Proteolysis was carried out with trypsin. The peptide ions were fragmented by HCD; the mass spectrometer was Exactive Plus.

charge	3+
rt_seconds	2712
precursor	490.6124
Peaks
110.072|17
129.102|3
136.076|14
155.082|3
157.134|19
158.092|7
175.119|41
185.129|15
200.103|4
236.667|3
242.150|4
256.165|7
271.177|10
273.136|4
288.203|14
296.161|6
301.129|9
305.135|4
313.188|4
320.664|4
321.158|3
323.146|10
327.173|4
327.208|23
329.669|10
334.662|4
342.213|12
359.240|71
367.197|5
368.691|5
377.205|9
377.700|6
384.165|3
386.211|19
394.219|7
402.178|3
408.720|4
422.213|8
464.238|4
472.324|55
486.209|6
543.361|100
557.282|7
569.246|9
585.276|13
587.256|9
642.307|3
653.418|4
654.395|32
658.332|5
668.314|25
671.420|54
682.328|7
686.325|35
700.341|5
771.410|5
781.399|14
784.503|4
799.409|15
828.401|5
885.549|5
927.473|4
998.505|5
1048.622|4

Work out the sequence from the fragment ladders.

Precursor (3+) at m/z 490.6124: neutral mass 1468.815 Da.

The y ions, taken from the C-terminus, build up from water plus a proton (19.018):
y1 175.119: +156.101 = R
y2 288.203: +113.084 = L/I
y3 359.240: +71.037 = A
y4 472.324: +113.084 = L/I
y5 543.361: +71.037 = A
y6 671.420: +128.059 = Q
y7 784.503: +113.083 = L/I
y8 885.549: +101.046 = T
y9 1048.622: +163.073 = Y
Last y ion to MH+: 421.20 = residues left unassigned

b series, read from the N-terminus, beginning at a proton (1.007):
b ion 422.213: +421.206 = residues left unassigned
b ion 585.276: +163.063 = Y
b ion 686.325: +101.049 = T
b ion 799.409: +113.084 = L/I
b ion 927.473: +128.064 = Q
b ion 998.505: +71.032 = A

Combined: (421.206 Da)YTLQALALR. These steps give only the mass of each gap. L stands for leucine or isoleucine, which have the same mass.

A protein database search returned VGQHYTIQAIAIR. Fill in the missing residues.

VGQH accounts for the 421.206 gap (calc. 421.207).
Total: 1468.815 Da calculated, 1468.815 Da from the precursor.

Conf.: 0.99
Fragment ions:
110.072 → immonium H
129.102 → a2+
136.076 → immonium Y
157.134 → int(AI-CO)
158.092 → y1-NH3+
175.119 → y1+
185.129 → int(AI)
200.103 → int(QA)
236.667 → y4++
242.150 → int(IQ)
256.165 → int(AIA)
271.177 → y2-NH3+
273.136 → int(HY-CO)
288.203 → y2+
301.129 → int(HY)
313.188 → int(IQA)
323.146 → int(GQH)
334.662 → b6-H2O++
342.213 → y3-NH3+
359.240 → y3+
384.165 → int(HYT-H2O)
394.219 → a4+
402.178 → int(HYT)
422.213 → b4+
464.238 → b8++
472.324 → y4+
486.209 → int(GQHY)
543.361 → y5+
557.282 → a5+
585.276 → b5+
654.395 → y6-NH3+
658.332 → a6+
668.314 → b6-H2O+
671.420 → y6+
686.325 → b6+
771.410 → a7+
781.399 → b7-H2O+
784.503 → y7+
799.409 → b7+
885.549 → y8+
927.473 → b8+
998.505 → b9+
1048.622 → y9+